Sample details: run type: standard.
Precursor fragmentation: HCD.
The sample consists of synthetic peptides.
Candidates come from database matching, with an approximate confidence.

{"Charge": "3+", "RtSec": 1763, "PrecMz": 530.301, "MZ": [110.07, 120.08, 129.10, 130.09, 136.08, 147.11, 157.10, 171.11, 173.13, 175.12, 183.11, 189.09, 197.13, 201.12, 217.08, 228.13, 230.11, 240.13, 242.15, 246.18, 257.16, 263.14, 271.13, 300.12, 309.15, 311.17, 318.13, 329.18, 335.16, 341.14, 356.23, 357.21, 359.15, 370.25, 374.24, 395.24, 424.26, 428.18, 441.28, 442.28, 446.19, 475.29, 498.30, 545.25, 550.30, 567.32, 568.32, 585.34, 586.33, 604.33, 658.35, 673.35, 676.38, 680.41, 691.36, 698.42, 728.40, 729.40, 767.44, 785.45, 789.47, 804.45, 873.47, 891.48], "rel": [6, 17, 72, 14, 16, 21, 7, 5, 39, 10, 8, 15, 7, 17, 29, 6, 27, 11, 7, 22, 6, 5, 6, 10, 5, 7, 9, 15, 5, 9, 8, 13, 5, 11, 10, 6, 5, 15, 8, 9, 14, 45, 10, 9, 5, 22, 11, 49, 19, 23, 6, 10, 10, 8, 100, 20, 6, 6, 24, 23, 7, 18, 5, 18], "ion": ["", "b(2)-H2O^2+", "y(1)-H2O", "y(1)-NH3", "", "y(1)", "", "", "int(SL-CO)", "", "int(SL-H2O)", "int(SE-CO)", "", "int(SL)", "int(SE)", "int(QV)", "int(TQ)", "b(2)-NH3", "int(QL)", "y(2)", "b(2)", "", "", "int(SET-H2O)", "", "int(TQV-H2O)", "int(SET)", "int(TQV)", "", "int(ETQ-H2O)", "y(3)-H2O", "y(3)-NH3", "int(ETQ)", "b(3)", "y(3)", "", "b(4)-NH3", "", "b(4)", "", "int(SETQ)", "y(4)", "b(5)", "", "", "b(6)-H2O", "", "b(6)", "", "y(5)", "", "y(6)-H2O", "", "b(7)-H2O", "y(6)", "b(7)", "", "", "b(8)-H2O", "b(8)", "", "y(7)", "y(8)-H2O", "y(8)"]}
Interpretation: KQLAGSLSLSETQVK, very strong
Modified residues: none; Molecular formula: C68H121N19O24; Calculated mass: 1587.8832 Da; Stretches of unproven order: K1-Q2